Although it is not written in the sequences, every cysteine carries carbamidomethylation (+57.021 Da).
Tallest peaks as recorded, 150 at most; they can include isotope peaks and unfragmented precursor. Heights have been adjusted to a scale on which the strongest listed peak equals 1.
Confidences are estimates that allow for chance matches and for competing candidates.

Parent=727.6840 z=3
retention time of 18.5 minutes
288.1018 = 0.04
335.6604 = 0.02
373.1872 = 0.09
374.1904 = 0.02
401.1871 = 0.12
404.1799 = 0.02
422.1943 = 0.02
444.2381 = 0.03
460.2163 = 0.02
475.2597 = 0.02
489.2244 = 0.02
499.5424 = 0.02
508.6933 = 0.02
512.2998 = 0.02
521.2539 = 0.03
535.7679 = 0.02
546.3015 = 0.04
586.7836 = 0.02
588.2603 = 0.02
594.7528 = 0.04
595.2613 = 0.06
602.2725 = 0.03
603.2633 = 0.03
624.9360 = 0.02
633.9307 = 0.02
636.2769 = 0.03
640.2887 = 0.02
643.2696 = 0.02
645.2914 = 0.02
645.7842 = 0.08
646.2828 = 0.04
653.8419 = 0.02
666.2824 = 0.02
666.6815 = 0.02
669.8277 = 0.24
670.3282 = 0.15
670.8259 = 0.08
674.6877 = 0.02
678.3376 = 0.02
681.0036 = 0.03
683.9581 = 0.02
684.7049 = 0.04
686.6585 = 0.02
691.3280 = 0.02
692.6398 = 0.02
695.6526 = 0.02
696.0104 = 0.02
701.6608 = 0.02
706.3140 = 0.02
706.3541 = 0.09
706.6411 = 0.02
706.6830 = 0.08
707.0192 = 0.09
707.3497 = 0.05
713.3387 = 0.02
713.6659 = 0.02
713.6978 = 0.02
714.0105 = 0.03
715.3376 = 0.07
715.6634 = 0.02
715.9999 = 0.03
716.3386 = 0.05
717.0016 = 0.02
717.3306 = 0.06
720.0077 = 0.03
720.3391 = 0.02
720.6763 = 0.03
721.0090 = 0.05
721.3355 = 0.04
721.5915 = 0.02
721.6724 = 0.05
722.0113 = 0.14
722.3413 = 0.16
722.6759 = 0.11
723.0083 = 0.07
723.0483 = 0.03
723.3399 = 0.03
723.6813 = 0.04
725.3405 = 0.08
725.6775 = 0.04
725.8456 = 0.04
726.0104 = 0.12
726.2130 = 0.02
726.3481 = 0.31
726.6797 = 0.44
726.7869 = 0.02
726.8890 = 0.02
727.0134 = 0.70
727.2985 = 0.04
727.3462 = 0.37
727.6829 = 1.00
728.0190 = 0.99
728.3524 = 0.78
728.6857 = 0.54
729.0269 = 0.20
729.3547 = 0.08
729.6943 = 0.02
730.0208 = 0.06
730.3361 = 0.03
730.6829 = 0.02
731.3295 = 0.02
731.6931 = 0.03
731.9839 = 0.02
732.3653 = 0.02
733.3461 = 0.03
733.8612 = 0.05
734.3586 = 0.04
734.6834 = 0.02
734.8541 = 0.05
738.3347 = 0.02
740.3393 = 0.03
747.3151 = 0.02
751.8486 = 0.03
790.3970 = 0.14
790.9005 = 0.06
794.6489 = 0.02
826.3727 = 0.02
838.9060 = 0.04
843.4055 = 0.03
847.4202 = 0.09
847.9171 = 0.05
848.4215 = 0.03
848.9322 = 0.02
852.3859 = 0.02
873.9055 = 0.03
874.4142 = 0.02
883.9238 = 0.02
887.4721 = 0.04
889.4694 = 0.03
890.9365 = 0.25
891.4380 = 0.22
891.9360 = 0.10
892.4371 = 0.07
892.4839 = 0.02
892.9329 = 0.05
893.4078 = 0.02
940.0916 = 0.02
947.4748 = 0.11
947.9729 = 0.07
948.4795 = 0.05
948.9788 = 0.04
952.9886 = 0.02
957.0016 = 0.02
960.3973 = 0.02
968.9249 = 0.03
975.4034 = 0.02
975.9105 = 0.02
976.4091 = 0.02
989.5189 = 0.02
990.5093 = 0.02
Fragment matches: 521.2539 y9++, 669.8277 y12++ +PAE, 733.8612 y13++ +Q, 790.3970 y14++ +L, 847.4202 y15++ +N, 890.9365 y16++ +S, 947.4748 y17++ +L, 288.1018 b2 +[Acetyl]-MN, 401.1871 b3 +L, 715.3376 b6 +SNL, 843.4055 b7 +Q, 725.3405 y13-NH3++, 838.9060 y15-NH3++, 826.3727 b7-NH3, 873.9055 b16-H2O++, 373.1872 a3, 722.0113 p-NH3+++, 727.6829 p+++, 374.1904 a3 isotope, 670.3282 y12++ isotope, 670.8259 y12++ 2nd isotope, 716.3386 b6 isotope, 722.3413 p-NH3+++ isotope, 722.6759 p-NH3+++ 2nd isotope, 723.0083 p-NH3+++ 3rd isotope, 725.8456 y13-NH3++ isotope, 728.0190 p+++ isotope, 728.3524 p+++ 2nd isotope, 728.6857 p+++ 3rd isotope, 734.3586 y13++ isotope, 734.8541 y13++ 2nd isotope, 790.9005 y14++ isotope, 847.9171 y15++ isotope, 848.4215 y15++ 2nd isotope, 874.4142 b16-H2O++ isotope, 891.4380 y16++ isotope, 891.9360 y16++ 2nd isotope, 892.4371 y16++ 3rd isotope, 947.9729 y17++ isotope, 948.4795 y17++ 2nd isotope, 948.9788 y17++ 3rd isotope
Match: [Acetyl]-MNLSNLQPAEGSTHNQNKR
Conf.: 90%
Modifications: acetylation on the N-terminus
Error: -4.2 ppm
Bonds covered: 7 of 18
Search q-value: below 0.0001
Precursor neutral mass: 2180.030 Da
Order taken from the database: M1-N2, P8-E10, G11-R19

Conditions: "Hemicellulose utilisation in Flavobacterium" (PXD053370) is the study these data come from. Taxonomy: Flavobacterium sp. F52. Recorded for this sample: strain: DSM2064 (UW101); material: whole cells; medium: minimal A medium with glucose. The proteins were cleaved with trypsin. Data were collected on Orbitrap Fusion.